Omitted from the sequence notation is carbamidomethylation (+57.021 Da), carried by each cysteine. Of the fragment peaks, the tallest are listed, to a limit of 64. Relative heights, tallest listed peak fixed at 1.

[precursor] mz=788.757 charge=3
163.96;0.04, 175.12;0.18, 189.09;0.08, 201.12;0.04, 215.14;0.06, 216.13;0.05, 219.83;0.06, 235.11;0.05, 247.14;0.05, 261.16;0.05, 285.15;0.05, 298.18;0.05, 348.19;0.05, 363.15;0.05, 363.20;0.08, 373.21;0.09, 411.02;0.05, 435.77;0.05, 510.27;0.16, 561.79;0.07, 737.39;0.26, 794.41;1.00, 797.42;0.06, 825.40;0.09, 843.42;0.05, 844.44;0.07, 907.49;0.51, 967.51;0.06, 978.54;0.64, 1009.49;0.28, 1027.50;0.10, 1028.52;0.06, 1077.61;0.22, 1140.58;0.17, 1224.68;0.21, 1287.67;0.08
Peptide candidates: {"STSSKPPASPSIFVALGNLFTSR": "very strong, 99%"}
Mods: none
Formula: C106H170N28O33
Monoisotopic mass: 2363.2485 Da
Matched intensity: 88%
Cleavages seen: 13 of 22
Precursor neutral mass: 2363.249 Da
Matched peaks:
175.12	y_1
189.09	b_2
201.12	internal-SI
216.13	internal-SK
247.14	internal-FV
261.16	internal-IF
285.15	internal-LGN
298.18	internal-PSI
348.19	internal-SIF
363.15	b_4
363.20	y_3
510.27	y_4
561.79	b_12-H2O²⁺
737.39	y_6
794.41	y_7
825.40	b_9-H2O
843.42	b_9
907.49	y_8
978.54	y_9
1009.49	b_11-H2O
1027.50	b_11
1077.61	y_10
1140.58	b_12
1224.68	y_11
1287.67	b_13

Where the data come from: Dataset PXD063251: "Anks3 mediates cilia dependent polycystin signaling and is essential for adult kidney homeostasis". The sample originates from Mus musculus. Sample conditions: strain: Pkd1 flox/flox; Pax8rtTA; TetOCre; material: primary kidney cell culture; extract: anti-Anks3 immunoprecipitate, 75 kDa gel band. The peptides come from proteins digested with trypsin. Spectrometer: Q Exactive Plus.